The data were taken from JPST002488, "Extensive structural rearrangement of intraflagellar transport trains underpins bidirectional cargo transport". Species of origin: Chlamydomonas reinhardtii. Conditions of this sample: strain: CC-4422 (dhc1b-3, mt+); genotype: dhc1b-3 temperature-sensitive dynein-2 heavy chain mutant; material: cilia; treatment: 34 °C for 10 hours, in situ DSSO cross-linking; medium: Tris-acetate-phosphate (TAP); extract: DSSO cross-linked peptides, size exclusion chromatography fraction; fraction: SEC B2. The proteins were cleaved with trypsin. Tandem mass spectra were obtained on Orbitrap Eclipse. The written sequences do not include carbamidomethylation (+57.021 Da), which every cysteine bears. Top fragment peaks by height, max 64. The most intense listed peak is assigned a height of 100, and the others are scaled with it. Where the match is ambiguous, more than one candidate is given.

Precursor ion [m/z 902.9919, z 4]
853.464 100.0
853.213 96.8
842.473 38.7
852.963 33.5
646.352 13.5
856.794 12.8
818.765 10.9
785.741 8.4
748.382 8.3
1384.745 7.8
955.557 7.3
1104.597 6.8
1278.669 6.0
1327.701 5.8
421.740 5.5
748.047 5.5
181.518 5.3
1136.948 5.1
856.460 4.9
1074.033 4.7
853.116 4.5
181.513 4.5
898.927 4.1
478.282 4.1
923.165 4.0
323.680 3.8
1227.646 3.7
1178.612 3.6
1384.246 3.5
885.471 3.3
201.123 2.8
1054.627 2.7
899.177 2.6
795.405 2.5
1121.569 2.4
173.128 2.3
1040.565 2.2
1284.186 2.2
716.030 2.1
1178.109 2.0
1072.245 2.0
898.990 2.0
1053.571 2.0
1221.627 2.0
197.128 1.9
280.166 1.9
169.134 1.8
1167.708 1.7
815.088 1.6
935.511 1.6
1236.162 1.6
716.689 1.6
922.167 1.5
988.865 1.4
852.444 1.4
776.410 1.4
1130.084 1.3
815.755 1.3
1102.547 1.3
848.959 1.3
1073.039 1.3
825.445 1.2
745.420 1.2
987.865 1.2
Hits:
* VTPPGPVPLREGTLDVGRVEPCDIVLPVPTVSSR, 0.90
Mods: only the fixed ones | Calculated monoisotopic mass: 3607.9396 Da | Precursor mass error: -0.3 ppm | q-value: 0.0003 | Source protein: Uncharacterized protein (CHLRE_12g534450v5, A8IVP1) | Residues: 51-84 | Taxon: Chlamydomonas reinhardtii
Explained peaks: a2 = 173.128; b2 = 201.123; b3-H2O = 280.166; y6 2+ = 323.680; y8 2+ = 421.740; y9 2+ = 478.282; y6 = 646.352; b8 = 745.420; b22 3+ = 776.410; y8-NH3 = 825.445; y8 = 842.473; b24 3+ = 852.444; y32 4+ = 852.963; y32 4+ 13C = 853.213; y32 4+ 13C2 = 853.464; b25 3+ = 885.471; b26 3+ = 923.165; y9 = 955.557; y27 3+ = 987.865; y19 2+ = 1040.565; y10 = 1054.627; y30 3+ = 1072.245; y31 3+ = 1104.597; y32 3+ = 1136.948; y11 = 1167.708; b23 2+ = 1221.627; b25 2+ = 1327.701; b26 2+ = 1384.246; b26 2+ 13C = 1384.745